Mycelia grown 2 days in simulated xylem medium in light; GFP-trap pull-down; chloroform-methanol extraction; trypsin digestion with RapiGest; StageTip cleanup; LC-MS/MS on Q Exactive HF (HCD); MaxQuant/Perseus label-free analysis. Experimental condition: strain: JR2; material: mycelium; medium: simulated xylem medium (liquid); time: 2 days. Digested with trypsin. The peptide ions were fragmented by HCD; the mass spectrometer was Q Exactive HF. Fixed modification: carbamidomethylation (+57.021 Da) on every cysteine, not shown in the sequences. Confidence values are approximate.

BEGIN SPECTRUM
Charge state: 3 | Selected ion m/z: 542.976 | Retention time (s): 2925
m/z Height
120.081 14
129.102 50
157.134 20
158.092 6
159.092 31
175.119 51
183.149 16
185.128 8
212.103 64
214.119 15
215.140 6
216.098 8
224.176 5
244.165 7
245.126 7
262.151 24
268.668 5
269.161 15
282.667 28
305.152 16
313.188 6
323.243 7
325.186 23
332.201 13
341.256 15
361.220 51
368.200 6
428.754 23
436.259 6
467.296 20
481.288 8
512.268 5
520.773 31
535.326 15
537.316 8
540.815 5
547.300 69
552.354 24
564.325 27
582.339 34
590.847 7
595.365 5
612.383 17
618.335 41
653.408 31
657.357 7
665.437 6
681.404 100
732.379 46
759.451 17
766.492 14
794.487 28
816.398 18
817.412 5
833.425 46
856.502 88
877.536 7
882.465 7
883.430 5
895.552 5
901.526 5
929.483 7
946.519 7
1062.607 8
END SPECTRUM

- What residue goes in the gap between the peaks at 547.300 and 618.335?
  The residue mass of alanine (A) is 71.037, which matches the gap of 71.035.

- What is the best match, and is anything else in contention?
  RPNLTVLTNAWVSR (prob. 99%)

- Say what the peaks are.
  158.092: y1-NH3, 159.092: imm(W), 175.119: y1, 212.103: internal PN, 215.140: internal LT, 216.098: internal TN, 245.126: y2-NH3, 262.151: y2, 282.667: b5-H2O++, 325.186: internal PNL, 332.201: b6-H2O++, 361.220: y3, 368.200: b3, 481.288: b4, 540.815: b10++, 547.300: y4, 564.325: b5-H2O, 582.339: b5, 618.335: y5, 653.408: a6, 681.404: b6, 732.379: y6, 766.492: a7, 794.487: b7, 816.398: y7-NH3, 833.425: y7, 877.536: b8-H2O, 929.483: y8-NH3, 946.519: y8, 1062.607: b10-H2O

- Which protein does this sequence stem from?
  Glucose-methanol-choline oxidoreductase N-terminal domain-containing protein (BJF96_g7313, A0A2J8FBV7), residues 218 to 231.

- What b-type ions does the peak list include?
  b3, b4, b5, b6, b7 and b10.

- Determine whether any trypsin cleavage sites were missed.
  There are none.

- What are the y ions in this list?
  y1, y2, y3, y4, y5, y6, y7 and y8.